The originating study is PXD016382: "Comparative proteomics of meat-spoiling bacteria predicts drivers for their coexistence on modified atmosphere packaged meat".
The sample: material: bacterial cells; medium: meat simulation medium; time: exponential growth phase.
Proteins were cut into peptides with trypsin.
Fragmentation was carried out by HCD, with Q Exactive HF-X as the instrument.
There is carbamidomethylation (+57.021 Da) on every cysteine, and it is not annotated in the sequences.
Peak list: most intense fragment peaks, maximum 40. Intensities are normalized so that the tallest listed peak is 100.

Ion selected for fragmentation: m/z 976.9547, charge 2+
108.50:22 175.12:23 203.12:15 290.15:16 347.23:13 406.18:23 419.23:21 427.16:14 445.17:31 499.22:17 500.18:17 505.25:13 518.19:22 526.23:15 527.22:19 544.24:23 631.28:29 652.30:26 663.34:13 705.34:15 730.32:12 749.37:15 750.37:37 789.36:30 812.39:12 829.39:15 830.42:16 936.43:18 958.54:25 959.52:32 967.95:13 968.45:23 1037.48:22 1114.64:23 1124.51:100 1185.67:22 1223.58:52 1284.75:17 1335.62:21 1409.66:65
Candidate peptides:
1. TGGNDVWVSTFHSMCVR	0.99
Modified residues: only the fixed ones; Monoisotopic mass: 1951.8669 Da; Explained intensity: 55%; Bond coverage: 10 of 16; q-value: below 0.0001; Protein match: ATP-dependent DNA helicase (pcrA, A0AAW8R718); Position in protein: 81-97; Order not shown by the fragments: T1-N4, S13-V16
Assignments: 175.12 [y1], 427.16 [b5-H2O], 445.17 [b5], 526.23 [b6-H2O], 527.22 [b6-NH3], 544.24 [b6], 652.30 [y5], 705.34 [y11²⁺], 730.32 [b7], 789.36 [y6], 812.39 [y13²⁺], 829.39 [b8], 936.43 [y7], 967.95 [precursor-H2O²⁺], 968.45 [precursor-NH3²⁺], 1037.48 [y8], 1124.51 [y9], 1223.58 [y10], 1409.66 [y11]